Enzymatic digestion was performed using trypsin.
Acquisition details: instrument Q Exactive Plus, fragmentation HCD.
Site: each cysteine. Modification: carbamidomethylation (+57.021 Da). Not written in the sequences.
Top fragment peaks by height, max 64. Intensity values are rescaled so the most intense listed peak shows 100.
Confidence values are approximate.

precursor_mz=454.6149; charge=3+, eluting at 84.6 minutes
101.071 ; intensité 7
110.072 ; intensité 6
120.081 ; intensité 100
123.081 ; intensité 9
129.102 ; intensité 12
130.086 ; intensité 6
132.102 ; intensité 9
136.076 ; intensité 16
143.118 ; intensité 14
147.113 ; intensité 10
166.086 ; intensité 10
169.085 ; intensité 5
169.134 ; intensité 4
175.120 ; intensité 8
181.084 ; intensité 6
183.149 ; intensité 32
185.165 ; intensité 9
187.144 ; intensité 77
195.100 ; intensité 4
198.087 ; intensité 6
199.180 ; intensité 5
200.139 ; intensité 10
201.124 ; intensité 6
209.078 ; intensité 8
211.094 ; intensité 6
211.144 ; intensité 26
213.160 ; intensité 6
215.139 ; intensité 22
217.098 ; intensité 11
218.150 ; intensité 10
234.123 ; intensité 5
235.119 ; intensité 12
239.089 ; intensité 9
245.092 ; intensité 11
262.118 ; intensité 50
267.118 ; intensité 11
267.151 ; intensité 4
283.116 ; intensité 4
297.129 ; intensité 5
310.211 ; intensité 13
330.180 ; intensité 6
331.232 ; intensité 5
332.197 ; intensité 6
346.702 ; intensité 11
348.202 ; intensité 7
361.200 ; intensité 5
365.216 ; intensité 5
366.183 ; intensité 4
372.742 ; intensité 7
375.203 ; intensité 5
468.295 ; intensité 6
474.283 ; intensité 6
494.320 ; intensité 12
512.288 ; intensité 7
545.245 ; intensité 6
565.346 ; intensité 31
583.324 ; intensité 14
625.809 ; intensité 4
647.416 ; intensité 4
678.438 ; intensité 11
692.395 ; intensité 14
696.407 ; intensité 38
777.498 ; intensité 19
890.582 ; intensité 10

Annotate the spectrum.
110.072 = imm(H), 120.081 = imm(F), 129.102 = y1-H2O, 130.086 = y1-NH3, 147.113 = y1, 200.139 = y2-H2O, 201.124 = y2-NH3, 218.150 = y2, 234.123 = a2, 245.092 = b2-NH3, 262.118 = b2, 310.211 = int(PLV), 331.232 = y3, 348.202 = int(LPH), 375.203 = b3, 468.295 = y4, 494.320 = y9(2+), 565.346 = y5, 777.498 = y7, 890.582 = y8

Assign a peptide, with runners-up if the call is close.
FNLPLVLPHIAK
ID confidence: firm

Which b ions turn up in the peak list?
b2 and b3.

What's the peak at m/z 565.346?
The m/z 565.346 peak is y5, meaning the last 5 residues (PHIAK), charge 1+.